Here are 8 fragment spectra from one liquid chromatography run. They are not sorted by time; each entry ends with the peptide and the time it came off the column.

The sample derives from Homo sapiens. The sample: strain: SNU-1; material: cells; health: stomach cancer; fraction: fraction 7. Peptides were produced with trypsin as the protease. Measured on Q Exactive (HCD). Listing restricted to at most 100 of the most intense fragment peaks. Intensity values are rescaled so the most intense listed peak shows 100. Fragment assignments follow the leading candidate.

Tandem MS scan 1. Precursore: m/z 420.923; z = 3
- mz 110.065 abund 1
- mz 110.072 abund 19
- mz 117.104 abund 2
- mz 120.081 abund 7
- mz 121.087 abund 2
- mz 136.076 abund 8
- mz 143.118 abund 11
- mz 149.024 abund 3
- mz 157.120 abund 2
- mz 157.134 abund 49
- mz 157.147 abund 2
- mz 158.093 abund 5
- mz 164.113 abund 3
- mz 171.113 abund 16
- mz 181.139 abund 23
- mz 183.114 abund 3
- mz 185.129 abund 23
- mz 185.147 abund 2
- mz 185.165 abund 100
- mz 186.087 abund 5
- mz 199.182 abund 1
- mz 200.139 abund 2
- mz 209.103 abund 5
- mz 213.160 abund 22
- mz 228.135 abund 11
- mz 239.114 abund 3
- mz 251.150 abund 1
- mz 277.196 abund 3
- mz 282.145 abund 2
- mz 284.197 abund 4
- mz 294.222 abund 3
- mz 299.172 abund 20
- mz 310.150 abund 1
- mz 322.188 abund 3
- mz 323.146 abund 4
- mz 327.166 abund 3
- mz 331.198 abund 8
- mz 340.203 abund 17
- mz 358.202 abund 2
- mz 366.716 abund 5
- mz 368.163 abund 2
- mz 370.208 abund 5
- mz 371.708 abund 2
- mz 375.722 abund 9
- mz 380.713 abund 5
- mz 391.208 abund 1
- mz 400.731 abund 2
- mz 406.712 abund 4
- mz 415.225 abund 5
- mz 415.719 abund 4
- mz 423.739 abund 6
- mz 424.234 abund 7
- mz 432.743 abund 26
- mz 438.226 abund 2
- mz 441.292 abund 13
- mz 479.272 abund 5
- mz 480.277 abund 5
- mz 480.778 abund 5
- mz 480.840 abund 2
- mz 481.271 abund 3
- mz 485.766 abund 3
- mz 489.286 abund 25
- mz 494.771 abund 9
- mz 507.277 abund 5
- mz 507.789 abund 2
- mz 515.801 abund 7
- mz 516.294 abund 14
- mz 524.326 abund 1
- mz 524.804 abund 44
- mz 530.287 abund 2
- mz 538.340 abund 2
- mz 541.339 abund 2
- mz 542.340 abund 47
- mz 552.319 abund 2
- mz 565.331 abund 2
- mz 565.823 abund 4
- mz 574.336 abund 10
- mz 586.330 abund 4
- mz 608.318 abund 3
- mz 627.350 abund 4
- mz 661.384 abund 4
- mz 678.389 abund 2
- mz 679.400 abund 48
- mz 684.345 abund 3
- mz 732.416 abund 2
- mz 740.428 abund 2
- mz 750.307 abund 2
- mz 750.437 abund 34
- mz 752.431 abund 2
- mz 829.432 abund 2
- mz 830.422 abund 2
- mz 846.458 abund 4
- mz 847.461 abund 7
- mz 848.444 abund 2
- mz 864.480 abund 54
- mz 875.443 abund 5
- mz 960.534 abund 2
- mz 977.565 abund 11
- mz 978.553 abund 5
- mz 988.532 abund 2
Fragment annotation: 181.139 is y1 +R(+6.02), 294.222 is y2 +L, 441.292 is y3 +F, 542.340 is y4 +T, 679.400 is y5 +H, 340.203 is y5^2+, 750.437 is y6 +A, 375.722 is y6^2+, 864.480 is y7 +N, 432.743 is y7^2+, 977.565 is y8 +L, 489.286 is y8^2+, 524.804 is y9^2+ +A, 574.336 is y10^2+ +V, 213.160 is b2 +IV, 284.197 is b3 +A, 164.113 is y1-17, 277.196 is y2-17, 524.326 is y4-18, 661.384 is y5-18, 331.198 is y5-18^2+, 366.716 is y6-18^2+, 847.461 is y7-17, 423.739 is y7-18^2+, 424.234 is y7-17^2+, 960.534 is y8-17, 480.277 is y8-18^2+, 515.801 is y9-18^2+, 516.294 is y9-17^2+, 565.823 is y10-17^2+, 565.331 is b6-17, 185.165 is a2, 143.118 is int VA-28, 157.134 is int AL-28, 158.093 is int NA-28, 171.113 is int VA, 185.129 is int AL, 186.087 is int NA, 200.139 is int LN-28, 209.103 is int AH, 228.135 is int LN, 239.114 is int HT, 299.172 is int ALN, 310.150 is int AHT, 323.146 is int NAH, 370.208 is int ALNA, 110.072 is imm(H), 120.081 is imm(F), 480.778 is y8-18^2+ isotope
Proposed peptides:
* IVALNAHTFLR(+6.02): 0.99
RT (min): 74.7

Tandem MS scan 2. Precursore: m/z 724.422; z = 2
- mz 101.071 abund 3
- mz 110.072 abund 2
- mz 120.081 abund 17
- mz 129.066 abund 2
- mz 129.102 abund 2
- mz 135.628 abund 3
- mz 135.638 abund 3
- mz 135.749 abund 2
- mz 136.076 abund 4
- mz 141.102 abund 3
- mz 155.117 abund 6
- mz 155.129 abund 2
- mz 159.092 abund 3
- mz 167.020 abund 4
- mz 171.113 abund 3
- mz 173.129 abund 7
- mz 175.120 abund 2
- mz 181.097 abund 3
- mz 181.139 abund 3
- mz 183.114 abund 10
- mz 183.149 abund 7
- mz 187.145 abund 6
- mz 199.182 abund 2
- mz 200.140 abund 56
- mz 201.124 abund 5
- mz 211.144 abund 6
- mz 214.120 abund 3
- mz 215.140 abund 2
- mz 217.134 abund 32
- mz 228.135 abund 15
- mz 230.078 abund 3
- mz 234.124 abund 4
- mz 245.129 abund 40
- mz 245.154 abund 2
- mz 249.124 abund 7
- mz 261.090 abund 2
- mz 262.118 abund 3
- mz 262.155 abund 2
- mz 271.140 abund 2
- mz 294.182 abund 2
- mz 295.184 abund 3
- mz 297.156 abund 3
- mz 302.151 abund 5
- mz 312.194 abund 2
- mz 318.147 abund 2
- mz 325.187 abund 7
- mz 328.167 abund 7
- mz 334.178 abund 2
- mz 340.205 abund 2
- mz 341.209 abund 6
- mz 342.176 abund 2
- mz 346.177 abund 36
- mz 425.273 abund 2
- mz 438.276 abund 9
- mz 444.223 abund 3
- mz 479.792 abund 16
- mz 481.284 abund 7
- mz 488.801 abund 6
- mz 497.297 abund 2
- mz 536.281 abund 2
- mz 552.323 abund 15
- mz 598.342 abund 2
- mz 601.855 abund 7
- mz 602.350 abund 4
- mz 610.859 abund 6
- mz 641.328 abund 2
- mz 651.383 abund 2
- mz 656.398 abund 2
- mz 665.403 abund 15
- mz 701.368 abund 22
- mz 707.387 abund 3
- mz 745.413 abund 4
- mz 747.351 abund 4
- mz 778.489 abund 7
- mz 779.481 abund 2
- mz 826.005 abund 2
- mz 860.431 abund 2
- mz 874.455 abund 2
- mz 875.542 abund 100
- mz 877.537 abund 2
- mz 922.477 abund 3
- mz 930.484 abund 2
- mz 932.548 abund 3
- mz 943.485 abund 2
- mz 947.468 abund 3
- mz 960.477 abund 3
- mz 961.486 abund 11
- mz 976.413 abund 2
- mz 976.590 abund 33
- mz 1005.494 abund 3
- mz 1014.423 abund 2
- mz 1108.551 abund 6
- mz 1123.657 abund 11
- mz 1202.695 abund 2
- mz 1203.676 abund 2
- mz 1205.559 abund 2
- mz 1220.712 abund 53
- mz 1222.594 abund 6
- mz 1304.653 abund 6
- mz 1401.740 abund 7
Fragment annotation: 181.139 is y1 +R(+6.02), 295.184 is y2 +N, 481.284 is y4 +SV, 552.323 is y5 +A, 665.403 is y6 +L, 778.489 is y7 +I, 875.542 is y8 +P, 438.276 is y8^2+, 976.590 is y9 +T, 488.801 is y9^2+, 1123.657 is y10 +F, 1220.712 is y11 +P, 610.859 is y11^2+, 228.135 is b2 +NL, 325.187 is b3 +P, 479.792 is y9-18^2+, 1202.695 is y11-18, 1203.676 is y11-17, 601.855 is y11-18^2+, 602.350 is y11-17^2+, 200.140 is a2, 183.149 is int LP-28, 211.144 is int LP, 214.120 is int VN, 217.134 is int PF-28, 245.129 is int PF, 249.124 is int FT, 294.182 is int TPI-18, 312.194 is int TPI, 328.167 is int PFT-18, 346.177 is int PFT, 425.273 is int TPIL, 120.081 is imm(F)
Proposed peptides:
* NLPFTPILASVNR(+6.02): 0.99
RT (min): 92.1

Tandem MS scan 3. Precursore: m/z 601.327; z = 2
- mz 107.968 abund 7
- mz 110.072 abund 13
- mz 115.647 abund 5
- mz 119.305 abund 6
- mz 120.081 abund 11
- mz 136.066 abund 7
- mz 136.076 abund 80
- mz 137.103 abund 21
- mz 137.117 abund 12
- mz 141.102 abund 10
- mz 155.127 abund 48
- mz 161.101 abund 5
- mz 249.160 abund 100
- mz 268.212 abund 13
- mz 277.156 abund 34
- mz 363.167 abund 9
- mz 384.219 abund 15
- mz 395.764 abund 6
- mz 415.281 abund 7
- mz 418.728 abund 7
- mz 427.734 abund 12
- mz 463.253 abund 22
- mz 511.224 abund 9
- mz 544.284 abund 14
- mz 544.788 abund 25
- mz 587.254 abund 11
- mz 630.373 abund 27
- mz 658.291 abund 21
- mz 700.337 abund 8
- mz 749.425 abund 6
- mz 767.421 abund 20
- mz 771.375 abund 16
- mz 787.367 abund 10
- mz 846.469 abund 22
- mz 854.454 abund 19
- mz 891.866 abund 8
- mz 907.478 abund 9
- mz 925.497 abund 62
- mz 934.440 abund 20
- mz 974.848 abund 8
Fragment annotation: 155.127 is y1 +K(+8.01), 268.212 is y2 +I, 415.281 is y3 +F, 630.373 is y5 +SQ, 767.421 is y6 +H, 384.219 is y6^2+, 854.454 is y7 +S, 427.734 is y7^2+, 925.497 is y8 +A, 463.253 is y8^2+, 544.788 is y9^2+ +Y, 277.156 is b2 +LY, 787.367 is b7, 934.440 is b8 +F, 137.117 is y1-18, 749.425 is y6-18, 418.728 is y7-18^2+, 907.478 is y8-18, 249.160 is a2, 363.167 is int SQF, 110.072 is imm(H), 120.081 is imm(F), 136.076 is imm(Y)
Proposed peptides:
* LYASHSQFIK(+8.01): 0.99
RT (min): 37.2

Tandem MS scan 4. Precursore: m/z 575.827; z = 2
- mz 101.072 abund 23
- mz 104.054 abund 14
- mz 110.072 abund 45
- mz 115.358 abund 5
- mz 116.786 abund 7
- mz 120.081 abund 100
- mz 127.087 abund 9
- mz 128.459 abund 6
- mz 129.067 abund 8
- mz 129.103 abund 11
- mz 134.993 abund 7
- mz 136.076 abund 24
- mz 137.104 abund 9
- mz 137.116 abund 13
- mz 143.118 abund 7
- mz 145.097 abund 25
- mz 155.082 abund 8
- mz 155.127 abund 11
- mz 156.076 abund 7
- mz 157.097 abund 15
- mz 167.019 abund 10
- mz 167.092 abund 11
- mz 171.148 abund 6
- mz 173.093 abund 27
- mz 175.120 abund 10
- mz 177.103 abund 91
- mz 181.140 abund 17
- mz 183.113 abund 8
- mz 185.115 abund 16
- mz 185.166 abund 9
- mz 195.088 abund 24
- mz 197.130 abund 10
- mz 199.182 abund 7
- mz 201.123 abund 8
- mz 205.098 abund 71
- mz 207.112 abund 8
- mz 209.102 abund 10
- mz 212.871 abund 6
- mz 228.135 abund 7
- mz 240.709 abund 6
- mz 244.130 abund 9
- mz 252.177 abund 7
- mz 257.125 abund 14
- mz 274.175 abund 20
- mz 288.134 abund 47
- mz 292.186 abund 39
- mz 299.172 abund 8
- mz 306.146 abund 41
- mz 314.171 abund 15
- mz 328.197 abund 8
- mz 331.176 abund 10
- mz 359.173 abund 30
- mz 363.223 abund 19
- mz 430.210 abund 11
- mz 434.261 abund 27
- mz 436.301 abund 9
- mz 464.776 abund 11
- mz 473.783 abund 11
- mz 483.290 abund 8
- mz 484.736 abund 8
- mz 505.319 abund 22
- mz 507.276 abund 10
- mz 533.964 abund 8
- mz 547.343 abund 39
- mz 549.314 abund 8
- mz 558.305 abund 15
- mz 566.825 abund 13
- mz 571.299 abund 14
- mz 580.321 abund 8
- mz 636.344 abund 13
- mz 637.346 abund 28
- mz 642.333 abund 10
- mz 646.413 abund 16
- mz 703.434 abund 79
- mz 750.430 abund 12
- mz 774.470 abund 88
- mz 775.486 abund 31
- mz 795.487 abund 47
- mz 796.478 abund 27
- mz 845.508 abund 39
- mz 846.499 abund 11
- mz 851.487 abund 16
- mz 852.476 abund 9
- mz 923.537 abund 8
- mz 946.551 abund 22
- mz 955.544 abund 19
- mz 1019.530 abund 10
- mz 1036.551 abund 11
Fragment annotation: 155.127 is y1 +K(+8.01), 292.186 is y2 +H, 363.223 is y3 +A, 434.261 is y4 +A, 547.343 is y5 +L, 646.413 is y6 +V, 703.434 is y7 +G, 774.470 is y8 +A, 845.508 is y9 +A, 946.551 is y10 +T, 473.783 is y10^2+, 205.098 is b2 +GF, 306.146 is b3 +T, 137.116 is y1-18, 274.175 is y2-18, 464.776 is y10-18^2+, 288.134 is b3-18, 359.173 is b4-18, 430.210 is b5-18, 177.103 is a2, 566.825 is precursor-18^2+, 101.072 is int AG-28, 129.067 is int AG, 129.103 is int GV-28, 145.097 is int TA-28, 155.082 is int TA-18, 157.097 is int GV, 173.093 is int TA, 209.102 is int AH, 228.135 is int AGV, 244.130 is int TAA, 299.172 is int AAGV, 110.072 is imm(H), 120.081 is imm(F)
Proposed peptides:
* GFTAAGVLAAHK(+8.01): 0.99
RT (min): 52.5

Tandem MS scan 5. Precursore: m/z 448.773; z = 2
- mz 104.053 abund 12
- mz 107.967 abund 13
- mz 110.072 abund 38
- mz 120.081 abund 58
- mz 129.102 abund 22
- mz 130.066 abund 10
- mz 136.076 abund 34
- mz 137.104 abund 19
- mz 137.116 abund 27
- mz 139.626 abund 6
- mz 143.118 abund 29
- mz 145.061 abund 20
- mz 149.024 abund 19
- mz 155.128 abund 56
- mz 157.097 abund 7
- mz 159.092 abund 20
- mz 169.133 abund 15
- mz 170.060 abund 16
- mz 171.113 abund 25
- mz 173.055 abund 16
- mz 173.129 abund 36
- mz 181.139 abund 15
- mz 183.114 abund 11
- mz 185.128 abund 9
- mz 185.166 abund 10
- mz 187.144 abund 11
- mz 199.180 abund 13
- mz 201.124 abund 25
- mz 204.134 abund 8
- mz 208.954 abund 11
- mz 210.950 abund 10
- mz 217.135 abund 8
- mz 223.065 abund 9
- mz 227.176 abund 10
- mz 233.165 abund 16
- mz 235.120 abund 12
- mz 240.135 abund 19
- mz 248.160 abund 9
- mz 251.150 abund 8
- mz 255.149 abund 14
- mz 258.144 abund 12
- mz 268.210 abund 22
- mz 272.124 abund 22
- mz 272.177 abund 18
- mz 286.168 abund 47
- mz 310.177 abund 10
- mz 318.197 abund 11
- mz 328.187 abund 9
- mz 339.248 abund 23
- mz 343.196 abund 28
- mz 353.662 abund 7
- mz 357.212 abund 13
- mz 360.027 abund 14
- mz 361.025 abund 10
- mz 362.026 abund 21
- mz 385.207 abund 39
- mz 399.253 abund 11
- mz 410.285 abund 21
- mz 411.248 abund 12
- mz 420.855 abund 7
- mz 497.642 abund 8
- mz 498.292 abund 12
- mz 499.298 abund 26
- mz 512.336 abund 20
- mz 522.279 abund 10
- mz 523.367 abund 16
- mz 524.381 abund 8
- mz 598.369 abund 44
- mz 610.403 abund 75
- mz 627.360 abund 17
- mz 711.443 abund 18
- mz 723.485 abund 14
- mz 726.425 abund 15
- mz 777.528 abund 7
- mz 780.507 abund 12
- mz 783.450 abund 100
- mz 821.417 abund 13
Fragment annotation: 155.128 is y1 +K(+8.01), 286.168 is y2 +M, 399.253 is y3 +I, 512.336 is y4 +L, 627.360 is y5 +D, 726.425 is y6 +V, 783.450 is y7 +G, 171.113 is b2 +IG, 385.207 is b4 +VD, 498.292 is b5 +L, 137.116 is y1-18, 248.160 is y4-17^2+, 143.118 is a2, 357.212 is a4, 272.124 is int GVD, 328.187 is int VDL, 104.053 is imm(M)
Proposed peptides:
* IGVDLIMK(+8.01): 0.99
RT (min): 74.5

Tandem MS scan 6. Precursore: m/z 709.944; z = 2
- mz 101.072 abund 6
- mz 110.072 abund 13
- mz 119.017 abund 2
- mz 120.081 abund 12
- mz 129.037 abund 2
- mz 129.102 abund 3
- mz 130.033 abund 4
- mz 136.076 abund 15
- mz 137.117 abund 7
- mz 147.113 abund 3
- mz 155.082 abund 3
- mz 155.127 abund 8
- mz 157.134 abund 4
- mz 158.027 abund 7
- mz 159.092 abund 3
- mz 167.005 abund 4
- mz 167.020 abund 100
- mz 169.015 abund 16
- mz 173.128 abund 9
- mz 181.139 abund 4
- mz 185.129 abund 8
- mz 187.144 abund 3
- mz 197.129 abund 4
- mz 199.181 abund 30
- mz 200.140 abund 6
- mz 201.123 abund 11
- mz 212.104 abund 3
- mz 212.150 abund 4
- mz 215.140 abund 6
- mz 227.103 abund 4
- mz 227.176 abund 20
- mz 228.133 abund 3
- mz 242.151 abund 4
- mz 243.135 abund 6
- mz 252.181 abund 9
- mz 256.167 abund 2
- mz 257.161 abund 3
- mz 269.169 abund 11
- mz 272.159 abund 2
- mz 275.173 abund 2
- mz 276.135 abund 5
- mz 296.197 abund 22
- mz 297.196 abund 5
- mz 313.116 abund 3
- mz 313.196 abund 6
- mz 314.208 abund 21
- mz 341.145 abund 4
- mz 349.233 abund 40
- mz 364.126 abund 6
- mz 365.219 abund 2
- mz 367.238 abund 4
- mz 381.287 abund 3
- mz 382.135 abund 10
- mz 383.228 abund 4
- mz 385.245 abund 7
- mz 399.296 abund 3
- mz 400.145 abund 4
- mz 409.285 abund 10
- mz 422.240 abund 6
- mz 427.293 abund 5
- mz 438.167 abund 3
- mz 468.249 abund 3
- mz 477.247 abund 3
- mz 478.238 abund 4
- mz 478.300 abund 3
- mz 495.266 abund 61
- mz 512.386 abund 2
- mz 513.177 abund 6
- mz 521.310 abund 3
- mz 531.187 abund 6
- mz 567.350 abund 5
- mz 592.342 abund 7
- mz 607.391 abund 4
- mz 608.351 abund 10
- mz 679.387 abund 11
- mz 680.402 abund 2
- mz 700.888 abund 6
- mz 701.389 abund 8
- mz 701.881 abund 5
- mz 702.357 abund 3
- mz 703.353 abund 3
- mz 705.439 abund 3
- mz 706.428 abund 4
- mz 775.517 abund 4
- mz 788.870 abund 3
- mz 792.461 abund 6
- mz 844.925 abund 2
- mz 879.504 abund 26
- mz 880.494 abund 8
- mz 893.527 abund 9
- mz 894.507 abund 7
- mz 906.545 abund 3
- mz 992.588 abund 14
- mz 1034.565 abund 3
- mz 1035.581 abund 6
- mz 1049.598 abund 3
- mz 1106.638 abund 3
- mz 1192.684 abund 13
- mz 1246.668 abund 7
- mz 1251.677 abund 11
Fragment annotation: 155.127 is y1 +K(+8.01), 269.169 is y2 +N, 495.266 is y4 +PE, 608.351 is y5 +L, 679.387 is y6 +A, 879.504 is y8 +SI, 992.588 is y9 +I, 227.176 is b2 +LL, 314.208 is b3 +S, 427.293 is b4 +L, 137.117 is y1-18, 478.238 is y4-17, 296.197 is b3-18, 409.285 is b4-18, 199.181 is a2, 399.296 is a4, 272.159 is int SIA, 341.145 is int PEN, 385.245 is int ISIA
Proposed peptides:
* LLSLISIALPENK(+8.01): 0.90
RT (min): 95.1

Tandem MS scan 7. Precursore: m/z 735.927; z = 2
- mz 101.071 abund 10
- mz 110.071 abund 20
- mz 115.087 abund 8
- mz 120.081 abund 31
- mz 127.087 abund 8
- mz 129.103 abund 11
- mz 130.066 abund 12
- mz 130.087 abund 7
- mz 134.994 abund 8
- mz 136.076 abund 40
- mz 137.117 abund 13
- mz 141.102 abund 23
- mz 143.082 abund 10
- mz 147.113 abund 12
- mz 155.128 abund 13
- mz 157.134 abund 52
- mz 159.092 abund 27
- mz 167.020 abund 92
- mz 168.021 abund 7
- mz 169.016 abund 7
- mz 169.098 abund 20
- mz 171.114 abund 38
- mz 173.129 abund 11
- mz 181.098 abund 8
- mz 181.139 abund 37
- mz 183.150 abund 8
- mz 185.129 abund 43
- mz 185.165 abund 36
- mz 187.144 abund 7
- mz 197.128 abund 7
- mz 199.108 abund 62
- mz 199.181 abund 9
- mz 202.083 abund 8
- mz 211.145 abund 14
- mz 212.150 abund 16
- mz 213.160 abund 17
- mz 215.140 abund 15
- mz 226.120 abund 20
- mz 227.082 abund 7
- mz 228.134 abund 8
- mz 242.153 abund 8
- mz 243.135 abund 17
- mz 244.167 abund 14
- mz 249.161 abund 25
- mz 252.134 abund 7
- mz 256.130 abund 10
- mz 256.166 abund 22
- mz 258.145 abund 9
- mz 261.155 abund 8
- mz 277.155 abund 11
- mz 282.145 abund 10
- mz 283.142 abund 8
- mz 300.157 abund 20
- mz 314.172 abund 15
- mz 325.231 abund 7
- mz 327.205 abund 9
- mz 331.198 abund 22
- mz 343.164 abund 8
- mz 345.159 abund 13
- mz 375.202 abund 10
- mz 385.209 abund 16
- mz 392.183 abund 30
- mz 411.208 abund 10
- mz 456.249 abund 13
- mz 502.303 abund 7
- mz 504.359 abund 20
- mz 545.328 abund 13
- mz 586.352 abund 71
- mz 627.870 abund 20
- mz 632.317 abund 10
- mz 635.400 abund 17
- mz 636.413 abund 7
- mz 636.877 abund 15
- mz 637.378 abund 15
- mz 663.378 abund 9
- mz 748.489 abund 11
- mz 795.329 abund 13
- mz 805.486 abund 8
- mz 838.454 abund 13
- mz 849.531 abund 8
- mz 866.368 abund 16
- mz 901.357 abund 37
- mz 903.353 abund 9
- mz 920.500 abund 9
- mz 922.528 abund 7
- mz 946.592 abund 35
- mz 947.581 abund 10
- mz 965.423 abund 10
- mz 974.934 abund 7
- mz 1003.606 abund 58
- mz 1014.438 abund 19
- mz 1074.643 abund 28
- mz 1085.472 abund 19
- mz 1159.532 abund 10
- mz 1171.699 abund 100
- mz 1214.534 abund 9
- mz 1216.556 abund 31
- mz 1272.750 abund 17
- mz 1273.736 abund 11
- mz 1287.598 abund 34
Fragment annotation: 181.139 is y1 +R(+6.02), 504.359 is y4 +PLI, 635.400 is y5 +M, 748.489 is y6 +I, 849.531 is y7 +T, 946.592 is y8 +P, 1003.606 is y9 +G, 502.303 is y9^2+, 1074.643 is y10 +A, 1171.699 is y11 +P, 586.352 is y11^2+, 1272.750 is y12 +T, 636.877 is y12^2+, 199.108 is b2 +TP, 300.157 is b3 +T, 627.870 is y12-18^2+, 181.098 is b2-18, 282.145 is b3-18, 171.114 is a2, 226.120 is int PAG, 256.130 is int GPT, 637.378 is y12^2+ isotope
Proposed peptides:
* TPTPAGPTIMPLIR(+6.02): 0.99
RT (min): 87.4

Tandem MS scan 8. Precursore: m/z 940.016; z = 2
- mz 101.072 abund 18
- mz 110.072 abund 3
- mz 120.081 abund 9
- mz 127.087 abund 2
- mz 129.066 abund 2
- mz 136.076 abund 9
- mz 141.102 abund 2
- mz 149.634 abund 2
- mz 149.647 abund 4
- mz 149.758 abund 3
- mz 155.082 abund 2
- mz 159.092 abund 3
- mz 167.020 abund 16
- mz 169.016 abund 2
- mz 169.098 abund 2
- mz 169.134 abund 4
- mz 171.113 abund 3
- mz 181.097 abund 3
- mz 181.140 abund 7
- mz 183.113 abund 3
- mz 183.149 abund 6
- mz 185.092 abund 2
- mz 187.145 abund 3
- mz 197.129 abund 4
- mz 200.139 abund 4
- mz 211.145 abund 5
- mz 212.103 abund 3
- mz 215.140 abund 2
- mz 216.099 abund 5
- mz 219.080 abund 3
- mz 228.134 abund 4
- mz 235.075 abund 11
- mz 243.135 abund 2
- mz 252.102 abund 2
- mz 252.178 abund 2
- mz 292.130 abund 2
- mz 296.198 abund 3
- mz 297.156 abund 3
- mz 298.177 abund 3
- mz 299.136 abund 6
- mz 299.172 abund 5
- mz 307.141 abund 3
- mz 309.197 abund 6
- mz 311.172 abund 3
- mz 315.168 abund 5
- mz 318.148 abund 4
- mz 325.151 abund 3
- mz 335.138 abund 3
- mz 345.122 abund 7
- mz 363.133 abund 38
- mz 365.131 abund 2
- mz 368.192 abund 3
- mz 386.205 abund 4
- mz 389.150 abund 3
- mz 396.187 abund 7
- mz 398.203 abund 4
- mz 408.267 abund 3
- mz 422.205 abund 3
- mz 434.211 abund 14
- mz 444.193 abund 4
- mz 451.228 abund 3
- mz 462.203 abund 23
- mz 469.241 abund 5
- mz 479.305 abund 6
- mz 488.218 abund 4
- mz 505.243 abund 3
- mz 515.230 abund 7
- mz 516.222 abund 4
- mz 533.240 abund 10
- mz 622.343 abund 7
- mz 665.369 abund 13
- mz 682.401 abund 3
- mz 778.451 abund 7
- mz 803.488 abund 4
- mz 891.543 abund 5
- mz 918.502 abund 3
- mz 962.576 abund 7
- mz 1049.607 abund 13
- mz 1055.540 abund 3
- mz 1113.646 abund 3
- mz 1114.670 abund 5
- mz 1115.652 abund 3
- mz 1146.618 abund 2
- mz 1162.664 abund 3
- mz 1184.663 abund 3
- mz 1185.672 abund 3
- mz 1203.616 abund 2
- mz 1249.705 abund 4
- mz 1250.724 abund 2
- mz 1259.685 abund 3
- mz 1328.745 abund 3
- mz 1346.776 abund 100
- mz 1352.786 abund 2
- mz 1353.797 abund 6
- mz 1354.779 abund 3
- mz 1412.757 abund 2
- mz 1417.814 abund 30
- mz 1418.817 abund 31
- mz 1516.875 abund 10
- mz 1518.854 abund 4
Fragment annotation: 181.140 is y1 +R(+6.02), 252.178 is y2 +A, 309.197 is y3 +G, 408.267 is y4 +V, 479.305 is y5 +A, 665.369 is y7 +GE, 778.451 is y8 +I, 891.543 is y9 +L, 962.576 is y10 +A, 1049.607 is y11 +S, 1346.776 is y14 +PSL, 1417.814 is y15 +A, 1516.875 is y16 +V, 235.075 is b2 +M(+15.99)S, 363.133 is b3 +Q, 462.203 is b4 +V, 533.240 is b5 +A, 299.136 is b3-64, 345.122 is b3-18, 398.203 is b4-64, 444.193 is b4-18, 469.241 is b5-64, 515.230 is b5-18, 335.138 is a3, 434.211 is a4, 505.243 is a5, 129.066 is int GA, 141.102 is int AP-28, 169.098 is int AP, 171.113 is int VA, 185.092 is int PS, 200.139 is int QV-28, 216.099 is int SQ, 228.134 is int QV, 297.156 is int SQV-18, 298.177 is int PSL, 299.172 is int QVA, 315.168 is int SQV, 386.205 is int SQVA, 101.072 is imm(Q), 1418.817 is y15 isotope
Proposed peptides:
* M(+15.99)SQVAPSLSALIGEAVGAR(+6.02): 0.90
RT (min): 98.9